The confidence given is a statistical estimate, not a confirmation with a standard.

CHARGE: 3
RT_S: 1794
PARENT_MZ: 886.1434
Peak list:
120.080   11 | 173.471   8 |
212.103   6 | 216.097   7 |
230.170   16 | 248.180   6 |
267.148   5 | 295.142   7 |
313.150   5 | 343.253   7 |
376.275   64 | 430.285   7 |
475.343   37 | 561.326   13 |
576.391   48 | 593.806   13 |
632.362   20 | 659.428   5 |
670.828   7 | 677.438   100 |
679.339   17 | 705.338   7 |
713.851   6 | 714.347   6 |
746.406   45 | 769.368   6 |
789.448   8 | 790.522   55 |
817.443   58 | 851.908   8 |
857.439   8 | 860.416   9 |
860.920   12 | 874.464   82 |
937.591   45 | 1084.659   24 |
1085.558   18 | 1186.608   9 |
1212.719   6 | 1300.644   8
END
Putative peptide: [TMT6plex]-LSMANAGPNTNGSQFFITTVK[TMT6plex] (0.99)
Modifications: a TMT 6/10/11-plex tag on the N-terminus and a TMT 6/10/11-plex tag on K21; Elemental formula: C112[13C]8H192N28[15N]2O35S; Theoretical neutral mass: 2655.4096 Da; Precursor mass error: -0.5 ppm; Matched intensity: 87%; Cleavages seen: 18 of 20; Protein match: Peptidyl-prolyl cis-trans isomerase (CTHT_0055370, G0SBZ8); Location: 159-179; Taxon: Chaetomium thermophilum
Assigned peaks: y4 677.438; b7 874.464; y1 376.275; b6 817.443; y5 790.522; y3 576.391; y6 937.591; b5 746.406; y2 475.343; y7 1084.659; b4 632.362; b9 1085.558; cleaved tag 230.170; b3 561.326; imm F 120.080; b10 1186.608; b7-NH3 857.439; a6 789.448; b11 1300.644; internal-FF 295.142; b1 343.253; internal-NT 216.097; b2 430.285; internal-PN 212.103; y8 1212.719; internal-PNT 313.150; y4-H2O 659.428; internal-FF-CO 267.148

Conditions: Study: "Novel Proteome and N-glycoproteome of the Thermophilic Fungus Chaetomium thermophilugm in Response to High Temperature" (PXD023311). The sample was taken from Thermochaetoides thermophila. Experimental condition: strain: CGMCC 3.17990; material: mycelium; medium: CCM medium; time: 3 days growth; temperature: 30, 50 and 55 °C mixed in one TMT set; fraction: 12. Peptides were produced with trypsin as the protease. The instrument was Q Exactive Plus, and the fragmentation method was HCD.